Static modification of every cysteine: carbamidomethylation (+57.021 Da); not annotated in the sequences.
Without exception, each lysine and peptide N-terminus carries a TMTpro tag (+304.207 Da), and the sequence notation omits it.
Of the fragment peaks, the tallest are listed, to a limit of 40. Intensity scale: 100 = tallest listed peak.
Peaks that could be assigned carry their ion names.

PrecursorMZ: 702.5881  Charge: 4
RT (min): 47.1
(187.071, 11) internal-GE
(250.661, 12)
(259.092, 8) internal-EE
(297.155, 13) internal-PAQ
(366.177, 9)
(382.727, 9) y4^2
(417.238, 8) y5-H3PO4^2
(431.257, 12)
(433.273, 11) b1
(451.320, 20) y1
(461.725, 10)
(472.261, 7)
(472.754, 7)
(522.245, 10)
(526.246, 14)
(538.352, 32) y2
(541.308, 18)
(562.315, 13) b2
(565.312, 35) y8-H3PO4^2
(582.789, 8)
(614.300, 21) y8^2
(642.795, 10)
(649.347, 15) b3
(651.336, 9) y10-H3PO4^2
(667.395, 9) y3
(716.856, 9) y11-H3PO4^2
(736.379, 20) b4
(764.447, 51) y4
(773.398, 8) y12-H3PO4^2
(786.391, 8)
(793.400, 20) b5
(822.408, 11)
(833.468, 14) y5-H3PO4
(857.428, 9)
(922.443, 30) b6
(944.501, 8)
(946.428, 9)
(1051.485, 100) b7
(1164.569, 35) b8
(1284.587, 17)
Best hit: QESSGEEIIMGDPAQS[Phospho]PESK
Confidence: 99%
Elemental formula: C102[13C]14H190N25[15N]4O46PS | Bonds covered: 13 of 19 | Precursor neutral mass: 2806.323 Da | Order not fixed by the main ion series: I9-D12, P13-S16

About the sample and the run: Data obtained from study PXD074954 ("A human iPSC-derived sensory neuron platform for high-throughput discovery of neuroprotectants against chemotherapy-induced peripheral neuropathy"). Organism: Homo sapiens. The sample: run type: fraction series; extract: Fe-NTA phosphopeptide enrichment; fraction: 7. Cleaved with trypsin. Fragment spectra were generated by HCD and measured on Orbitrap Ascend.